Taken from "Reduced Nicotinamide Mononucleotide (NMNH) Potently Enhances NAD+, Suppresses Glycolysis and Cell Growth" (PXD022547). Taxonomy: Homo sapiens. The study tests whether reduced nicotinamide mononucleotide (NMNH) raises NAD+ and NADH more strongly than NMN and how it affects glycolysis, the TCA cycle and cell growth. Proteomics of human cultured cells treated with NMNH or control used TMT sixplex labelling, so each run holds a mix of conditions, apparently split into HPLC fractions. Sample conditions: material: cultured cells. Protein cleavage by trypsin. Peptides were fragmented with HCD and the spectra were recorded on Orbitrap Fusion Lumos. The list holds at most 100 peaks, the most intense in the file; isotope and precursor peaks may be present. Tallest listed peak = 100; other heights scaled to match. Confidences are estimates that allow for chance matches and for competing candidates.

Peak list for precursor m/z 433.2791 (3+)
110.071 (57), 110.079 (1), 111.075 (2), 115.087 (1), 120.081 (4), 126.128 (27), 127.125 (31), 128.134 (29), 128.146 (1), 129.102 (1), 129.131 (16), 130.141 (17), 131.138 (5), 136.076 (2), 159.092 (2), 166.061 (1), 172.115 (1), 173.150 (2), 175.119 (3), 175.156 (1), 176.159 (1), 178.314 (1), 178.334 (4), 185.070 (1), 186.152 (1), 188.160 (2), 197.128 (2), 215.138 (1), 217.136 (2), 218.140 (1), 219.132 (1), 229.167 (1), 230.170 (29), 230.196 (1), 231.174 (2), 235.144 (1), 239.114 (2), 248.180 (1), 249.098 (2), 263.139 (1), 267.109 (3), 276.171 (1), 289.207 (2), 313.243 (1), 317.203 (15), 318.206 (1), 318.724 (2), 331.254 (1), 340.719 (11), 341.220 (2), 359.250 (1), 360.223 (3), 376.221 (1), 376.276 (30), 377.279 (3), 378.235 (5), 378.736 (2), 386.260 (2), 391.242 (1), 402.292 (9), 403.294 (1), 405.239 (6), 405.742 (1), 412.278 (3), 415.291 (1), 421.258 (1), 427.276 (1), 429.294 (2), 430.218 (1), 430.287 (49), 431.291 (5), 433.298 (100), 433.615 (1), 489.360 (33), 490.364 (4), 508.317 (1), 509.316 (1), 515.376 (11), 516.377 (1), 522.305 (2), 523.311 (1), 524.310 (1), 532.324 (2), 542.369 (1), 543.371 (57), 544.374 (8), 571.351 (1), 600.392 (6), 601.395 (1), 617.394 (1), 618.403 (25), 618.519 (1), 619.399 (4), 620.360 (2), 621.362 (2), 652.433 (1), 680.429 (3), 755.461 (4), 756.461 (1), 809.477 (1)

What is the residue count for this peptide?
7 residues.

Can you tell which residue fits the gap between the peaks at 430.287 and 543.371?
Taking the difference yields 113.084, in agreement with leucine or isoleucine (L/I), residue mass 113.084.

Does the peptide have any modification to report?
Yep: a TMT 6/10/11-plex tag on the N-terminus and a TMT 6/10/11-plex tag on K7.

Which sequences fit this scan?
[+229.1629]-SLIHELK[+229.1629] 0.99

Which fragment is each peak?
m/z 110.07: imm. H
m/z 111.08: imm. H iso1
m/z 126.13: reporter ion
m/z 127.13: reporter ion
m/z 128.13: reporter ion
m/z 129.13: reporter ion
m/z 130.14: reporter ion
m/z 131.14: reporter ion
m/z 230.17: intact tag
m/z 231.17: intact tag iso1
m/z 239.11: internal HE-CO
m/z 249.10: internal HE-H2O
m/z 267.11: internal HE
m/z 289.21: a1
m/z 317.20: b1
m/z 318.21: b1 iso1
m/z 340.72: b4^2
m/z 341.22: b4^2 iso1
m/z 359.25: y1-NH3
m/z 376.28: y1
m/z 377.28: y1 iso1
m/z 378.24: y4^2
m/z 378.74: y4^2 iso1
m/z 402.29: a2
m/z 403.29: a2 iso1
m/z 405.24: b5^2
m/z 405.74: b5^2 iso1
m/z 412.28: b2-H2O
m/z 427.28: precursor-H2O^3
m/z 430.29: b2
m/z 431.29: b2 iso1
m/z 489.36: y2
m/z 490.36: y2 iso1
m/z 515.38: a3
m/z 516.38: a3 iso1
m/z 543.37: b3
m/z 544.37: b3 iso1
m/z 600.39: y3-H2O
m/z 601.40: y3-H2O iso1
m/z 618.40: y3
m/z 652.43: a4
m/z 680.43: b4
m/z 755.46: y4
m/z 756.46: y4 iso1
m/z 809.48: b5

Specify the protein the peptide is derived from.
Nesprin-2 (SYNE2, Q8WXH0), residues 5739 to 5745.

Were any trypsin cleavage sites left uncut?
The peptide contains none.